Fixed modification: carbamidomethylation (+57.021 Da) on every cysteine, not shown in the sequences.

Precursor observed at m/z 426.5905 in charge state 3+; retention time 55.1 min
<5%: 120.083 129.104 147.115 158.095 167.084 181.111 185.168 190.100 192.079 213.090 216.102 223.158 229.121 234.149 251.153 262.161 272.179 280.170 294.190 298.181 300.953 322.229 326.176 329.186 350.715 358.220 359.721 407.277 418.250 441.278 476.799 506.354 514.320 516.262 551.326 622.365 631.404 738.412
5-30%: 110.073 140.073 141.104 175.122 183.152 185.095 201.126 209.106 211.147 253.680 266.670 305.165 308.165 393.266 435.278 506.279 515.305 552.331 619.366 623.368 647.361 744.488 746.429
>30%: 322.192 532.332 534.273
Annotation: 175.122 [y1], 322.192 [y2], 435.278 [y3], 532.332 [y4], 266.670 [y4^2+], 631.404 [y5], 744.488 [y6], 441.278 [y7^2+], 476.799 [y8^2+], 213.090 [b2], 326.176 [b3], 534.273 [b5], 647.361 [b6], 746.429 [b7], 158.095 [y1-17], 305.165 [y2-17], 418.250 [y3-17], 514.320 [y4-18], 515.305 [y4-17], 308.165 [b3-18], 516.262 [b5-18], 185.095 [a2], 298.181 [a3], 506.279 [a5], 619.366 [a6], 181.111 [int(AH-28)], 183.152 [int(PL-28)], 209.106 [int(AH)], 211.147 [int(PL)], 223.158 [int(HL-28)], 251.153 [int(HL)], 358.220 [int(PLF)], 110.073 [H immonium], 120.083 [F immonium]
Best match: (-18.01)-ETIAHLVPLFR (prob. 0.75)

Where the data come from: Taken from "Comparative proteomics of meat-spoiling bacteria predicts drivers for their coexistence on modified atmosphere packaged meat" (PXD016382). Sample conditions: material: bacterial cells; medium: meat simulation medium; time: exponential growth phase. The peptides come from proteins digested with trypsin. The instrument was Q Exactive HF-X, and the fragmentation method was HCD.